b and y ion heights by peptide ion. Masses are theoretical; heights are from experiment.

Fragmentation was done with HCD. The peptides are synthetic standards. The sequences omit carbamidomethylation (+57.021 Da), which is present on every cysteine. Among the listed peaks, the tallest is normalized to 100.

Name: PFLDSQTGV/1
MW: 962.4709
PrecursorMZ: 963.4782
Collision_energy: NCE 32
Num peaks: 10
175.108 4 y2
245.128 100 b2
276.155 8 y3
358.213 37 b3
404.214 4 y4
473.239 100 b4
560.271 28 b5
688.330 21 b6
789.378 12 b7
846.399 5 b8

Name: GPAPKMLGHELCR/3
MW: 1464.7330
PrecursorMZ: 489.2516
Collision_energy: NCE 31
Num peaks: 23
155.081 66 b2
175.119 9 y1
226.119 22 b3
335.150 8 y2
357.671 24 y5^2
386.182 7 y6^2
442.724 7 y7^2
445.239 9 b9^2
448.234 32 y3
508.244 19 y8^2
509.761 5 b10^2
566.303 1 b11^2
572.292 29 y9^2
577.276 56 y4
582.307 2 b6
620.818 100 y10^2
656.337 38 y11^2
714.335 12 y5
752.412 15 b8
771.357 39 y6
884.441 30 y7
1015.481 32 y8
1143.576 5 y9

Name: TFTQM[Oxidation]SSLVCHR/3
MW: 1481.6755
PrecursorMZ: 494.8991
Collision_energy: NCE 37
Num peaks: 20
175.119 46 y1
236.608 5 y3^2
249.123 26 b2
286.142 7 y4^2
312.178 25 y2
342.684 4 y5^2
350.171 3 b3
386.200 5 y6^2
429.716 4 y7^2
472.209 100 y3
478.230 3 b4
503.234 6 y8^2
567.263 1 y9^2
571.277 81 y4
617.787 3 y10^2
625.265 1 b5
684.361 36 y5
771.393 33 y6
858.425 52 y7
1005.460 15 y8

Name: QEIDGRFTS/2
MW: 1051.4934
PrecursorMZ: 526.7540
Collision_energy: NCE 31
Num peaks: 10
106.050 3 y1
258.108 14 b2
354.166 6 y3
371.193 4 b3
398.203 3 y7^2
474.233 4 b8^2
567.289 34 y5
682.315 100 y6
795.400 42 y7
924.442 7 y8

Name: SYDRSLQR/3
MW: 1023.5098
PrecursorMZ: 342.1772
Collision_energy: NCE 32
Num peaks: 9
175.119 64 y1
251.103 5 b2
303.178 18 y2
330.201 65 y5^2
387.714 100 y6^2
416.262 15 y3
469.246 57 y7^2
503.294 53 y4
522.231 8 b4

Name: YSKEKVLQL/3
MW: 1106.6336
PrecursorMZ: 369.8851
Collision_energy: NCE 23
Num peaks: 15
132.102 100 y1
251.103 25 b2
254.624 1 b4^2
260.160 4 y2
318.671 2 b5^2
368.205 17 b6^2
379.198 4 b3
424.747 73 b7^2
429.276 1 y7^2
472.792 15 y8^2
488.777 49 b8^2
508.240 10 b4
600.408 1 y5
636.335 9 b5
735.404 15 b6

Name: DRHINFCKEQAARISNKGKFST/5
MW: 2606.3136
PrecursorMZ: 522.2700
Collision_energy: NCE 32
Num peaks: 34
120.066 20 y1
205.101 10 b3^2
207.098 8 y2
261.643 4 b4^2
272.135 13 b2
318.664 34 b5^2
334.192 3 y6^2
354.166 2 y3
392.198 7 b6^2
400.857 5 b9^3
409.194 53 b3
472.214 4 b7^2
482.261 3 y4
522.278 100 b4
536.261 3 b8^2
539.282 12 y5
555.641 4 y15^3
600.783 3 b9^2
604.841 4 y11^2
608.984 9 y16^3
609.641 6 b15^3
636.321 8 b5
640.359 7 y12^2
647.655 3 b16^3
658.007 9 y17^3
667.377 1 y6
690.353 5 b17^3
696.021 9 y18^3
704.389 6 y13^2
768.910 4 y14^2
783.390 3 b6
832.958 2 y15^2
912.973 2 y16^2
943.420 1 b7

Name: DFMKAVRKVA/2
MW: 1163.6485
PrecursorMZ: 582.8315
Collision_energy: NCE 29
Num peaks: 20
189.123 6 y2
263.103 66 b2
317.218 5 y3
386.264 30 y7^2
394.143 9 b3
424.726 4 b7^2
451.784 80 y8^2
473.319 15 y4
488.773 33 b8^2
522.238 2 b4
525.318 70 y9^2
538.308 99 b9^2
572.388 34 y5
593.275 14 b5
643.425 100 y6
692.344 6 b6
771.520 65 y7
848.445 6 b7
902.560 26 y8
976.540 4 b8

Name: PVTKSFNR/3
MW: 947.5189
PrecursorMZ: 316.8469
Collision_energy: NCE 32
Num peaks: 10
175.119 56 y1
197.128 19 b2
289.162 34 y2
298.176 6 b3
326.182 7 y5^2
376.706 4 y6^2
436.230 82 y3
523.262 100 y4
651.357 27 y5
752.405 18 y6

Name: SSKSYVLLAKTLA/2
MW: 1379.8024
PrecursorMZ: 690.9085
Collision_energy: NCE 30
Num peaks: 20
203.139 40 y2
303.166 35 b3
304.187 18 y3
390.198 56 b4
432.282 60 y4
503.319 68 y5
553.262 30 b5
589.843 100 b11^2
603.876 40 y11^2
616.403 30 y6
646.385 56 b12^2
652.330 54 b6
729.487 58 y7
765.414 62 b7
828.555 33 y8
878.498 54 b8
949.535 76 b9
1077.630 20 b10
1078.651 46 y10
1178.678 17 b11

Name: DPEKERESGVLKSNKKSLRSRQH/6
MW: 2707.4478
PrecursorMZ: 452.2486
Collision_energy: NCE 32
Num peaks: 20
156.077 96 y1
213.087 7 b2
284.135 6 y2
337.865 10 y8^3
342.130 6 b3
380.563 4 y9^3
398.730 7 y6^2
442.246 100 y7^2
447.588 59 y11^3
490.287 79 y12^3
506.294 63 y8^2
514.736 24 b9^2
527.268 6 y4
527.981 49 y13^3
564.270 16 b10^2
570.341 24 y9^2
580.011 9 y15^3
627.363 24 y10^2
670.879 80 y11^2
734.926 19 y12^2